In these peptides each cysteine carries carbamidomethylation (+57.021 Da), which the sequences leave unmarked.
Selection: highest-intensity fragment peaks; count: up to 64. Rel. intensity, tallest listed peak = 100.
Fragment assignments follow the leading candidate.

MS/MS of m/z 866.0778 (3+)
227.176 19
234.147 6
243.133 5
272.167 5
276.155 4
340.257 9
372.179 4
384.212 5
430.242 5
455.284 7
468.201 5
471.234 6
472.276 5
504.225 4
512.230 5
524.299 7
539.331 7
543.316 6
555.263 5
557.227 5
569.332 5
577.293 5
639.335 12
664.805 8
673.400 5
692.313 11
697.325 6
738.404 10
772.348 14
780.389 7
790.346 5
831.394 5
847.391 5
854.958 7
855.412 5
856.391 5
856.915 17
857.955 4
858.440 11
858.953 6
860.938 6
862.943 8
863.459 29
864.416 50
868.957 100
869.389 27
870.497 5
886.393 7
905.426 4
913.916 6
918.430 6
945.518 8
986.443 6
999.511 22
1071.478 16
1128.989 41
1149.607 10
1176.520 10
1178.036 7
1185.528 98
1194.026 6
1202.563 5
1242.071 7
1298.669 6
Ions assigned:
mz,ion
234.147,y2 +SK
512.230,y4 +YD
772.348,y6 +PY
886.393,y7 +N
856.391,y14++
913.916,y15++ +N[Deamidated]
1071.478,y18++ +SNN
1128.989,y19++ +D
1185.528,y20++ +I
1242.071,y21++ +I
227.176,b2 +II
340.257,b3 +I
455.284,b4 +D
1176.520,y20-H2O++
524.299,b5-H2O
639.335,b6-NH3
847.391,b15-NH3++
Peptide: IIIDSNNN[Deamidated]PEHFLTTNPYYDSK [55%]; or IIIDSN[Deamidated]NNPEHFLTTNPYYDSK [10%]; or IIIDSNN[Deamidated]NPEHFLTTNPYYDSK [10%]; or IIIDSNNNPEHFLTTN[Deamidated]PYYDSK [5%]
Localization is not certain.

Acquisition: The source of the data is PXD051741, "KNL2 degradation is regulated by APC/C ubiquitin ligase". The sample comes from Arabidopsis thaliana. The sample: extract: IgG bead affinity purification, in-gel tryptic digest. Digestion protease: trypsin. Instrument used: maXis.